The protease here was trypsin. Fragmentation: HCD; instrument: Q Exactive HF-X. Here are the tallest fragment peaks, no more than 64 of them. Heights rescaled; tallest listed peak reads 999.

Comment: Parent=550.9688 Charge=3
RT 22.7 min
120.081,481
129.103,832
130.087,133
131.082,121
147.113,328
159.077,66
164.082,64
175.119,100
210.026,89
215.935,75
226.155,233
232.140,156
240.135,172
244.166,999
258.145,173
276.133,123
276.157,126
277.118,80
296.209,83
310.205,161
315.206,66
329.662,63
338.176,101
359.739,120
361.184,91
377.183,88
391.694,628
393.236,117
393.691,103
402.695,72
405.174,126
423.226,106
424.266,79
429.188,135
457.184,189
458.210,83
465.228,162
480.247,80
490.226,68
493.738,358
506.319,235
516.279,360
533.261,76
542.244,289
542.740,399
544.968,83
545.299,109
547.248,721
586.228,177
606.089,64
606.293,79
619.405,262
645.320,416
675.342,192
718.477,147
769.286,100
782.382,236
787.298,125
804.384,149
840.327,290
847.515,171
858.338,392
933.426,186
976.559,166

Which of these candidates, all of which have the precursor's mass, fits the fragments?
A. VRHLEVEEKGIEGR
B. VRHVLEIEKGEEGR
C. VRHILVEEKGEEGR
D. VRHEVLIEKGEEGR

C; VRHILVEEKGEEGR.

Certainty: almost certain
What each peak is: 547.248 = y_5+, 619.405 = b_5+, 506.319 = b_4+, 675.342 = y_6+, 933.426 = y_8+, 847.515 = b_7+, 976.559 = b_8+, 310.205 = b_5++, 232.140 = y_2+, 804.384 = y_7+, 718.477 = b_6+, 359.739 = b_6++, 393.236 = b_3+, 545.299 = precursor-NH3+++, 393.691 = y_7-H2O++, 338.176 = y_6++, 175.119 = y_1+, 361.184 = y_3+, 458.210 = y_8-H2O++, 544.968 = precursor-H2O+++, 424.266 = b_7++, 402.695 = y_7++, 490.226 = y_4+, 329.662 = y_6-NH3++